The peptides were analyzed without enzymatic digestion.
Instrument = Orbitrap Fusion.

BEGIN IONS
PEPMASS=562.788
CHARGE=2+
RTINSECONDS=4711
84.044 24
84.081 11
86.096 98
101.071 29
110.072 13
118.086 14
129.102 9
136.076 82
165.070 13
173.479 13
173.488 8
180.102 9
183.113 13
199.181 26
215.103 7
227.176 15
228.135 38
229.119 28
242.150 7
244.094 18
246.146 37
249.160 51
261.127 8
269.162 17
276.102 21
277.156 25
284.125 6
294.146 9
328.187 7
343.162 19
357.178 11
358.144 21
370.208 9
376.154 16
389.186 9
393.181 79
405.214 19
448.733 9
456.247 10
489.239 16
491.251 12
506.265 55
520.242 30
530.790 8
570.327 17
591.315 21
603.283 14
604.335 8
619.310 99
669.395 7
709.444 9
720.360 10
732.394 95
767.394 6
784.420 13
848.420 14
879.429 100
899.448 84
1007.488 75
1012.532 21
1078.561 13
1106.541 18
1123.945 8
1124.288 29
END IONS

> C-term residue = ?
V (valine).

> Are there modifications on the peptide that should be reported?
Yes. Modification entry: oxidation on M7.

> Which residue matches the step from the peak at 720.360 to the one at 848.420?
Between the peaks lies a gap of 128.060, matching glutamine (Q), for which the residue mass is 128.059.

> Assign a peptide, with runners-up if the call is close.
{"YLQDVIM[Oxidation]QV": "very strong"}

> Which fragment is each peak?
84.044 is Q-NH3 immonium | 86.096 is L/I immonium | 101.071 is Q immonium | 118.086 is y1 | 136.076 is Y immonium | 215.103 is int DV | 228.135 is y2-H2O | 229.119 is y2-NH3 | 242.150 is int LQ | 244.094 is int QD | 246.146 is y2 | 249.160 is a2 | 261.127 is int IM[Oxidation] | 276.102 is int M[Oxidation]Q | 277.156 is b2 | 328.187 is int DVI | 343.162 is int QDV | 357.178 is int LQD | 376.154 is y3-NH3 | 389.186 is int IM[Oxidation]Q | 393.181 is y3 | 405.214 is b3 | 456.247 is int LQDV | 489.239 is y4-NH3 | 506.265 is y4 | 520.242 is b4 | 530.790 is parent-CH4SO²⁺ | 591.315 is a5 | 619.310 is b5 | 720.360 is y6 | 732.394 is b6 | 848.420 is y7 | 879.429 is b7 | 1007.488 is b8
Another precursor seems to contribute: ILDDVSLTHL [z=2] - 227.176 is b2 | 269.162 is y2 | 370.208 is y3 | 570.327 is y5 | 669.395 is y6 | 784.420 is y7 | 899.448 is y8 | 1012.532 is y9